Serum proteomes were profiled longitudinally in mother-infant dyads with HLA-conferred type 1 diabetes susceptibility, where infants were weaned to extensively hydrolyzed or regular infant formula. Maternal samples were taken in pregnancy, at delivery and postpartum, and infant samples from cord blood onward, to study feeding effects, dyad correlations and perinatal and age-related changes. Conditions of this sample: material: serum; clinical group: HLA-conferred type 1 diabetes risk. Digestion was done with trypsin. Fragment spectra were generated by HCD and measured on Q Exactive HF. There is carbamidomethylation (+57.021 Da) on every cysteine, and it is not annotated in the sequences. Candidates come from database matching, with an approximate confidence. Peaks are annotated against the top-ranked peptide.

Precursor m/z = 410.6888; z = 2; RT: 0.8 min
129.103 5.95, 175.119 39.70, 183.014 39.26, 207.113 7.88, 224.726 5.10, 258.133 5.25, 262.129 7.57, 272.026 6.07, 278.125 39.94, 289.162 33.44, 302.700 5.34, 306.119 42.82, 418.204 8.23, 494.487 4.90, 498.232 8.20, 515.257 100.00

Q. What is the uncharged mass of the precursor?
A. It comes to 819.363 Da, via (m/z − 1.00728) × 2.

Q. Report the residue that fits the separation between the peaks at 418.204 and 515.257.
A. Subtraction gives 97.053, which matches the residue mass of proline (P) (97.053).

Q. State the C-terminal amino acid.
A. That is arginine (R).

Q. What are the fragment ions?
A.
- y1 +R, 175.119
- y2 +N, 289.162
- y3 +E, 418.204
- y4 +P, 515.257
- y4++, 258.133
- b3 +(-17.03)-QGH, 306.119
- y4-NH3, 498.232
- a3, 278.125

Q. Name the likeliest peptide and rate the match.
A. (-17.03)-QGHPENR
Confidence: 0.99